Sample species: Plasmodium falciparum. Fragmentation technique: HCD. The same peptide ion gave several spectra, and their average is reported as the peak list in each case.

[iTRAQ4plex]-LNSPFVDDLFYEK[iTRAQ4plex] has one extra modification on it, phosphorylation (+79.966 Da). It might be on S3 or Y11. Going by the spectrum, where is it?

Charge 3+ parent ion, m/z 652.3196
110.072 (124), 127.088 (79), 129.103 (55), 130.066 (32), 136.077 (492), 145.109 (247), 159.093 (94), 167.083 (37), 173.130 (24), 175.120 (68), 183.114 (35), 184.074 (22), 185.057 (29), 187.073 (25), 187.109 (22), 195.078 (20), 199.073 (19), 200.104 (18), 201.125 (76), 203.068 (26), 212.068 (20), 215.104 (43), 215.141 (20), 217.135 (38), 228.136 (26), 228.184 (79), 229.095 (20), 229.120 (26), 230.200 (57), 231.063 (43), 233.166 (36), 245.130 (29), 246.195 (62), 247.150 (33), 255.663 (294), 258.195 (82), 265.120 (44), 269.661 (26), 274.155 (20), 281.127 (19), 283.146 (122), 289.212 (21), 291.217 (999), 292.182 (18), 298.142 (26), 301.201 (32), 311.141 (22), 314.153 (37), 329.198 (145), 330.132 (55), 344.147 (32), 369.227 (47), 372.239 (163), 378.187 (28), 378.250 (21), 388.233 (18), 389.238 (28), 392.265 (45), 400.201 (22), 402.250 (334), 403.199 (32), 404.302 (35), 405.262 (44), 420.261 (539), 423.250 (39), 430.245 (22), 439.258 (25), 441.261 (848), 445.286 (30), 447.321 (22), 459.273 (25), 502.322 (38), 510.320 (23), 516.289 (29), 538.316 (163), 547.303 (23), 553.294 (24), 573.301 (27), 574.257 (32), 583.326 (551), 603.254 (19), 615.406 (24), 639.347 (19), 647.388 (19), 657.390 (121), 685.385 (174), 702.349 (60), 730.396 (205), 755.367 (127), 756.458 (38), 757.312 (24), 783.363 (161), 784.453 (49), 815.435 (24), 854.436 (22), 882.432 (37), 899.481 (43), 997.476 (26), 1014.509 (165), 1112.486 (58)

y3 at 583.326, y4 at 730.396 and b8 at 1112.486 can be explained by S3 but not by Y11. The location is S3: [iTRAQ4plex]-LNS[Phospho]PFVDDLFYEK[iTRAQ4plex].

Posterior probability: 0.99
Peak assignments: 136.077 imm(Y), 145.109 tag ion, 187.109 internal-VD-28, 201.125 internal-DL-28, 203.068 internal-DD-28, 215.104 internal-VD, 217.135 internal-PF-28, 229.120 internal-DL, 230.200 a1, 231.063 internal-DD, 245.130 internal-PF, 247.150 internal-FV, 258.195 b1, 283.146 internal-FY-28, 291.217 y1, 311.141 internal-FY, 330.132 internal-VDD, 344.147 internal-DDL, 372.239 b2, 402.250 y2-18, 420.261 y2, 441.261 b3-98, 538.316 b4-98, 574.257 internal-PFVDD, 583.326 y3, 685.385 b5-98, 730.396 y4, 755.367 a5, 783.363 b5, 784.453 b6-98, 854.436 a6, 882.432 b6, 899.481 b7-98, 1014.509 b8-98, 1112.486 b8